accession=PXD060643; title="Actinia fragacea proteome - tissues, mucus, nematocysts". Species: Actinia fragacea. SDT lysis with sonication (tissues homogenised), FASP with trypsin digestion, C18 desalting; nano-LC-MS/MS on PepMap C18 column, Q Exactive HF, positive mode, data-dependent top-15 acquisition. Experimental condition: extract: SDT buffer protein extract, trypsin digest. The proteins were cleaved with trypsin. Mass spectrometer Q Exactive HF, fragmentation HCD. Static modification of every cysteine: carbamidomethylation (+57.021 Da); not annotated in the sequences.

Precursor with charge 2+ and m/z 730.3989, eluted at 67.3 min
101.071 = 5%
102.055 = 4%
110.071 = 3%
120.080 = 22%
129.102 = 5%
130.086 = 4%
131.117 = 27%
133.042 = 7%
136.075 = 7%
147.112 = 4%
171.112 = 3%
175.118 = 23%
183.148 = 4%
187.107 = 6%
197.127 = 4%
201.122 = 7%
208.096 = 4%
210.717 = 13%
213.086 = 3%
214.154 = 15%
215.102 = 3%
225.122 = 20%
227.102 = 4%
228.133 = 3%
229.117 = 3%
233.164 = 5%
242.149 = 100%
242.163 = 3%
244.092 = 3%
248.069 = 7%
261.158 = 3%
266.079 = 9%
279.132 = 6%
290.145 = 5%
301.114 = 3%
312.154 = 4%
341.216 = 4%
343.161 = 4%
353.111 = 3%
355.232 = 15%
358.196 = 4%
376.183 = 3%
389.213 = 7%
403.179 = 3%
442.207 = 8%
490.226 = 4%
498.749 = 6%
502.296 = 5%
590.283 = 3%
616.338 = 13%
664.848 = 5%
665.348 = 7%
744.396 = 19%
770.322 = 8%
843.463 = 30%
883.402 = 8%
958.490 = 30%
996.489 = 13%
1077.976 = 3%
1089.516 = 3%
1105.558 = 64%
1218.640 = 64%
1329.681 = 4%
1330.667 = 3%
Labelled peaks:
- 175.118: y1 +R
- 290.145: y2 +D
- 389.213: y3 +V
- 616.338: y5 +NL
- 744.396: y6 +Q
- 843.463: y7 +V
- 1105.558: y9 +FD
- 1218.640: y10 +I
- 242.149: b2 +IQ
- 355.232: b3 +I
- 502.296: b4 +F
- 958.490: b8
- 1329.681: y11-NH3
- 664.848: y11-H2O^2
- 225.122: b2-NH3
- 214.154: a2
- 187.107: internal-DV-CO
- 215.102: internal-DV
- 228.133: internal-VQ
- 233.164: internal-IF-CO
- 261.158: internal-IF
- 343.161: internal-DVQ
- 376.183: internal-IFD
- 490.226: internal-FDVQ
- 101.071: Q immonium
- 120.080: F immonium
- 665.348: y11-H2O^2 13C
Potential peptides:
1) IQIFDVQNLVDR 99%
Molecular formula: C65H106N18O20 | Share of listed intensity explained: 69% | Backbone bonds with an ion: 10 of 11 | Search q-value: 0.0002 | Measured neutral mass: 1458.783 Da | Residues whose order the peaks leave open: I1-Q2